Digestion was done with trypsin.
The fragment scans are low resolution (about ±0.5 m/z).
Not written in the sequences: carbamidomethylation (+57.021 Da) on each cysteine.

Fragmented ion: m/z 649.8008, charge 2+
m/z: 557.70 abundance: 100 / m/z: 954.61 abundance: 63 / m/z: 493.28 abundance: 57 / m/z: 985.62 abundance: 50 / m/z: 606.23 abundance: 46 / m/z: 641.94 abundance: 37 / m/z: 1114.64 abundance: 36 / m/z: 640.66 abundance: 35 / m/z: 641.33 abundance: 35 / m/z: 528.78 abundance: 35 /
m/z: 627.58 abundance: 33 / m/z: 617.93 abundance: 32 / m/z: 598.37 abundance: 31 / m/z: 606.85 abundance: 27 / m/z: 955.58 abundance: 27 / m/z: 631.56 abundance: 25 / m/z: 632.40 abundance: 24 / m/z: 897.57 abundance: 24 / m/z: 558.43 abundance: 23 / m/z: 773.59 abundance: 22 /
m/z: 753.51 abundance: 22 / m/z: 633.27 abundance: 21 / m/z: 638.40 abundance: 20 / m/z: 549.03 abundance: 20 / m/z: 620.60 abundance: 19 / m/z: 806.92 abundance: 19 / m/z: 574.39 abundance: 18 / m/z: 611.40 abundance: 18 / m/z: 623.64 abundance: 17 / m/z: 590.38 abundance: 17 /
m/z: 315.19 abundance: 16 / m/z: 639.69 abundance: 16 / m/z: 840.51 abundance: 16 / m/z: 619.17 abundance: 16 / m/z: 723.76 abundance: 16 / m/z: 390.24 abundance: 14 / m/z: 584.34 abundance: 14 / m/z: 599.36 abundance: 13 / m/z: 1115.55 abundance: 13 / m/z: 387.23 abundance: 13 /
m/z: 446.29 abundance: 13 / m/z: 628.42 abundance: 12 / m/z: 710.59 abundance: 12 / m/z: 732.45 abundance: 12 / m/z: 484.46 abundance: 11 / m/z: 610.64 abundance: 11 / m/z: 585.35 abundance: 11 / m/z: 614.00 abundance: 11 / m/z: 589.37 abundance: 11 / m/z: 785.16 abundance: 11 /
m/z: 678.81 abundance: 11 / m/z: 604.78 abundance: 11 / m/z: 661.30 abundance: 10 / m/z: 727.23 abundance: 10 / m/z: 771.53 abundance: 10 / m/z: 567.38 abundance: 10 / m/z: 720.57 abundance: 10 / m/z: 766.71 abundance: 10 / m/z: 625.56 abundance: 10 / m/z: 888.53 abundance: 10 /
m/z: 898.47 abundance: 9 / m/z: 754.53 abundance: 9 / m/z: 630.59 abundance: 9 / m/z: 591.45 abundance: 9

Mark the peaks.
y4 (390.24) | y11^2 (557.70) | y6 (590.38) | y12^2 (606.23) | prec-18^2 (640.66) | y7 (753.51) | y7+i (754.53) | y8 (840.51) | y9 (897.57) | y9+i (898.47) | y10 (954.61) | y10+i (955.58) | y11 (1114.64) | y11+i (1115.55)

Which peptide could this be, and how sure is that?
  SPCGGSYTVSGVK, high, 99%